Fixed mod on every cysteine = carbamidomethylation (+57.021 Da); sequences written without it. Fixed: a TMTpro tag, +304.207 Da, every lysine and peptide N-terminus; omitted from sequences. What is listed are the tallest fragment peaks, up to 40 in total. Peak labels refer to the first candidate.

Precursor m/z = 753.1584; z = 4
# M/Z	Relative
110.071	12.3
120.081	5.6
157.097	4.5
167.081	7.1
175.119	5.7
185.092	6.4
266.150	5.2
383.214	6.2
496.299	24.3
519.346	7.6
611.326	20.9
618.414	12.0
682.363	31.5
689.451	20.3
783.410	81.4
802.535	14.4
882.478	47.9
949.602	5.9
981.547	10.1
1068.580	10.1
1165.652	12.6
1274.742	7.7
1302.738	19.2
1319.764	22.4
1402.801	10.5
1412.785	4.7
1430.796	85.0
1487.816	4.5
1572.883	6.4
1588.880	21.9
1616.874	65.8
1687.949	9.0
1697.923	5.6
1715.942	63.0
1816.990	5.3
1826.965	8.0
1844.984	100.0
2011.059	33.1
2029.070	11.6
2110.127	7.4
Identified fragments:
175.119 y1
383.214 y3
496.299 y4
611.326 y5
682.363 y6
783.410 y7
882.478 y8
981.547 y9
1068.580 y10
519.346 b2
618.414 b3
689.451 b4
802.535 b5
949.602 b6
1302.738 b9
1430.796 b10
1616.874 b11
1715.942 b12
1844.984 b13
2029.070 b15
1412.785 b10-H2O
1697.923 b12-H2O
1826.965 b13-H2O
2011.059 b15-H2O
2110.127 b16-H2O
1274.742 a9
1402.801 a10
1588.880 a11
1687.949 a12
1816.990 a13
157.097 internal PS-CO
167.081 internal PS-H2O
185.092 internal PS
110.071 Imm-H
120.081 Imm-F
Possible peptides:
1) TLVALFTDHQWVEPSVVTADLHAR | 0.99
Formula: C131[13C]7H214N34[15N]2O39
Mass error: +0.0 ppm
Intensity explained: 94%
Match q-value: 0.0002
Taxon: Rattus norvegicus
Measured neutral mass: 3008.604 Da
Stretches of unproven order: T1-L2, T7-H9, H22-A23

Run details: Sampled organism(s): Rattus norvegicus. Proteins were cut into peptides with trypsin. The mass spectrometer was Q Exactive HF.